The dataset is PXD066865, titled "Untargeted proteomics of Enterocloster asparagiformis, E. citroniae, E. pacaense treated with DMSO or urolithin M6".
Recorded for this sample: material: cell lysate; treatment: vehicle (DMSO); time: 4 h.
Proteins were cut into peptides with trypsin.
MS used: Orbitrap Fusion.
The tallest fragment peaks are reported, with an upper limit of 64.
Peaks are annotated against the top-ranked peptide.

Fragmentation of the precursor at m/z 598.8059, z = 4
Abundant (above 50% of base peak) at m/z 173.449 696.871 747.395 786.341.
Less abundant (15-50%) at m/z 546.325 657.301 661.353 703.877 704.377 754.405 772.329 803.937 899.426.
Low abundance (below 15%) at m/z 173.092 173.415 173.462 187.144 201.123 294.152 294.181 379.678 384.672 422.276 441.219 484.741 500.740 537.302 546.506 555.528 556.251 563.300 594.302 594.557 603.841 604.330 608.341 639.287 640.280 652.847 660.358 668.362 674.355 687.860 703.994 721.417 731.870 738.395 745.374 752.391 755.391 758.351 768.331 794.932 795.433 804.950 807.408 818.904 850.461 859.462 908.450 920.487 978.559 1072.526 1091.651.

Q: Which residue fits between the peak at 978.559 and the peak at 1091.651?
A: A residue mass of 113.084, that of leucine or isoleucine (L/I), matches the observed gap of 113.092.

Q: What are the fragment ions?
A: [(294.181, "y2"), (422.276, "y3"), (537.302, "y4"), (608.341, "y5"), (721.417, "y6"), (850.461, "y7"), (978.559, "y8"), (1091.651, "y9"), (546.325, "y9 2+"), (603.841, "y10 2+"), (661.353, "y11 2+"), (696.871, "y12 2+"), (747.395, "y13 2+"), (803.937, "y14 2+"), (294.152, "b3"), (441.219, "b4"), (556.251, "b5"), (657.301, "b6"), (786.341, "b7"), (899.426, "b8"), (500.740, "b9 2+"), (687.860, "y12-H2O 2+"), (738.395, "y13-H2O 2+"), (794.932, "y14-H2O 2+"), (859.462, "y15-H2O 2+"), (639.287, "b6-H2O"), (768.331, "b7-H2O"), (384.672, "b7-H2O 2+"), (758.351, "a7"), (594.302, "precursor-H2O 4+"), (173.092, "TA internal"), (594.557, "precursor-H2O 4+ isotope"), (795.433, "y14-H2O 2+ isotope")]

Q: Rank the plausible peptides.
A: GVHFDTELTADDLKELADKFK, 0.99

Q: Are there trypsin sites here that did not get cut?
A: The count is 2, after K14 and K19.

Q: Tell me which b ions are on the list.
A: b3, b4, b5, b6, b7, b8 and b9.

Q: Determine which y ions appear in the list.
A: y2, y3, y4, y5, y6, y7, y8, y9, y10, y11, y12, y13 and y14.

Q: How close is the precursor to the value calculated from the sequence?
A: Since the calculated m/z is 598.8062, the error works out to -0.5 ppm.